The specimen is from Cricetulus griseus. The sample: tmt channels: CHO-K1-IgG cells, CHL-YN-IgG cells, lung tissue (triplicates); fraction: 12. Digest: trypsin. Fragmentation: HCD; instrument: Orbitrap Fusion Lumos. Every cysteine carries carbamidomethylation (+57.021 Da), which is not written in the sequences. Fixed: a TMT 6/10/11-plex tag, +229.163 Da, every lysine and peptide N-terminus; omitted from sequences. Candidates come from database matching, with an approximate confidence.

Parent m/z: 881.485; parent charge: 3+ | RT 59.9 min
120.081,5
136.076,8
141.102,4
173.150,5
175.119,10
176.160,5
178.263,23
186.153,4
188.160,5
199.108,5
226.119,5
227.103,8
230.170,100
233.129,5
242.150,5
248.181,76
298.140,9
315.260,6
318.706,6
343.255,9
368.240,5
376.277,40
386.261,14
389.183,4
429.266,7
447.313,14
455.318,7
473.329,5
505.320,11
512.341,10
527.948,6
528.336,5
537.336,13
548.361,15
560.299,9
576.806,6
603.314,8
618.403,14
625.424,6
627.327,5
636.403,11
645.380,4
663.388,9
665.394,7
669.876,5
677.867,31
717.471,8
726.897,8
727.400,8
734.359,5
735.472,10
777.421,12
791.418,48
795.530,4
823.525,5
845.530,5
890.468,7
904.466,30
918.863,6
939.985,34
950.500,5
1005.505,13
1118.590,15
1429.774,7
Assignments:
376.277: y1
505.320: y2
618.403: y3
717.471: y4
845.530: y5
343.255: b1
537.336: b3
636.403: b4
318.706: b4 2+
735.472: b5
368.240: b5 2+
576.806: b9 2+
603.314: b10-H2O 2+
315.260: a1
389.183: int PYQ
136.076: Imm-Y
230.170: cleaved tag
Best match: LGHVVMGNN(+0.98)AVSPYQQVIEK
Reliability: 55%
Alternative assignments: LGHVVMGN(+0.98)NAVSPYQQVIEK (40%)
Same sequence; the site is what is uncertain.
Observed mass: 2641.433 Da